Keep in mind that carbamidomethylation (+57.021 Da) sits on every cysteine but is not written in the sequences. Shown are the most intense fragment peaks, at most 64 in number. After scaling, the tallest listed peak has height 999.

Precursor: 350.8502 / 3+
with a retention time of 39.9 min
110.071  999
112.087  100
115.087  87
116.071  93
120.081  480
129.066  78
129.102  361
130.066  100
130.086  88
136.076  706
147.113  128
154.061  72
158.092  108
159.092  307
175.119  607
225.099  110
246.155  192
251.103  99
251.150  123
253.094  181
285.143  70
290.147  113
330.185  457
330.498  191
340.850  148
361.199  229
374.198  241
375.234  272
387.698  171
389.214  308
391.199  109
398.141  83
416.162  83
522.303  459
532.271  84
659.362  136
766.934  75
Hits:
- LYDHFVTR	0.99
Modified residues: none | Molecular formula: C49H71N13O13 | Error: -0.6 ppm | Explained intensity: 58% | Bond coverage: 5 of 7 | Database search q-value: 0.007 | Taxon: Cupriavidus metallidurans | Residues whose order the peaks leave open: L1-Y2, V6-T7
Interpreted peaks:
- 110.071: imm. H
- 136.076: imm. Y
- 175.119: y1+
- 120.081: imm. F
- 522.303: y4+
- 330.185: y5++
- 375.234: y3+
- 253.094: internal DH
- 387.698: y6++
- 659.362: y5+
- 225.099: internal DH-CO
- 158.092: y1-NH3+
- 112.087: imm. R-NH3

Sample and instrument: The sample material stems from Cupriavidus metallidurans CH34. Sample details: medium: Tris-buffered mineral salt medium with sodium gluconate. Proteolysis was carried out with trypsin. The fragmentation method was HCD, and the measurements were made on Orbitrap Exploris 480.